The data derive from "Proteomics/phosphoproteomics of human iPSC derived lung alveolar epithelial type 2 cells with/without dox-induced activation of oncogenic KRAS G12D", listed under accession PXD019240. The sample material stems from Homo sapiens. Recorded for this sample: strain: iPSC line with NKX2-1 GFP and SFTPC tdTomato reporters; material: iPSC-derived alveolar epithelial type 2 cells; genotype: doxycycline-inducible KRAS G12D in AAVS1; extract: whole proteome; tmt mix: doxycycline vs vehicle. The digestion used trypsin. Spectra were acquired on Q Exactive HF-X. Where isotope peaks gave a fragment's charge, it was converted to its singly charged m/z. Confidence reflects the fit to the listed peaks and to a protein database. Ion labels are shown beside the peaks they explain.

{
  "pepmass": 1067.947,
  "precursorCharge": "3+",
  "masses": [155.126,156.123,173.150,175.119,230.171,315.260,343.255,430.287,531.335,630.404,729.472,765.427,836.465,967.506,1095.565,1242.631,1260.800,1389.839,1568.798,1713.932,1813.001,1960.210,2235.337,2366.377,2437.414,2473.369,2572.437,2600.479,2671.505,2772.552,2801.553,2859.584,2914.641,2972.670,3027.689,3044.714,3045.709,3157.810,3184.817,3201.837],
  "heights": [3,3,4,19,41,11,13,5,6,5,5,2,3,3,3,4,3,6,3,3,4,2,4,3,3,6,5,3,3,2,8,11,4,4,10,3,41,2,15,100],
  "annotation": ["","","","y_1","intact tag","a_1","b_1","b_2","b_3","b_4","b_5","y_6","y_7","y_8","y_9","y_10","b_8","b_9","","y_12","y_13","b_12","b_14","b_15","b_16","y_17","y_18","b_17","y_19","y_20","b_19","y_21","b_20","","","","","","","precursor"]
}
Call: (+229.16)-ISTVVSSK(+229.16)EVNK(+229.16)FQMAYSNLLR - 99%
Theoretical neutral mass: 3200.8200 Da
Explained intensity: 77%
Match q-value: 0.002
Species: Homo sapiens
Observed mass: 3200.819 Da
Stretches of unproven order: S6-K8, N11-K12, S18-N19